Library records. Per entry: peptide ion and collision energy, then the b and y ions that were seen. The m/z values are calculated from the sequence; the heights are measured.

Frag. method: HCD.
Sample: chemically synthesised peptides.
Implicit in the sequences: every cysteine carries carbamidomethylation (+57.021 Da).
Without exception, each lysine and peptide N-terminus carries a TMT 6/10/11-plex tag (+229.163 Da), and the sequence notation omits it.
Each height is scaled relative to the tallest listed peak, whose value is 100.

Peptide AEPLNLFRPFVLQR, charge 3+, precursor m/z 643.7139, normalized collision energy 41
175.119 <89.0> y1
301.207 <29.0> b1
303.178 <9.0> y2
380.229 <5.0> y6++
416.262 <12.0> y3
430.250 <100.0> b2
458.280 <5.0> y7++
515.330 <11.0> y4
527.303 <31.0> b3
531.814 <3.0> y8++
585.845 <16.0> b8++
588.356 <5.0> y9++
634.372 <3.0> b9++
640.387 <38.0> b4
645.378 <5.0> y10++
662.398 <13.0> y5
701.919 <1.0> y11++
707.906 <26.0> b10++
750.446 <44.0> y12++
754.430 <65.0> b5
757.440 <25.0> b11++
759.451 <94.0> y6
813.982 <8.0> b12++
814.967 <9.0> y13++
867.514 <17.0> b6
878.011 <11.0> b13++
1014.582 <7.0> b7

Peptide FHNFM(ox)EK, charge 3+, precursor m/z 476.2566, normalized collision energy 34
257.652 <27.0> b2++
314.674 <100.0> b3++
326.681 <5.0> y3++
376.276 <41.0> y1
377.239 <18.0> b1
388.208 <32.0> b4++
400.215 <4.0> y4++
461.726 <12.0> b5++
505.318 <65.0> y2
514.298 <49.0> b2
525.766 <2.0> y6++
526.247 <2.0> b6++
628.340 <20.0> b3
652.354 <18.0> y3
775.409 <3.0> b4
799.422 <4.0> y4

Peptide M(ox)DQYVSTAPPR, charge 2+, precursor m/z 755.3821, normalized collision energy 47
175.119 <78.3> y1
272.172 <23.9> y2
369.224 <100.0> y3
377.206 <4.3> b1
440.262 <58.7> y4
492.233 <8.7> b2
541.309 <21.7> y5
620.291 <17.4> b3
628.341 <19.6> y6
727.410 <13.0> y7
783.354 <13.0> b4
890.473 <8.7> y8
1018.532 <34.8> y9
1133.559 <10.9> y10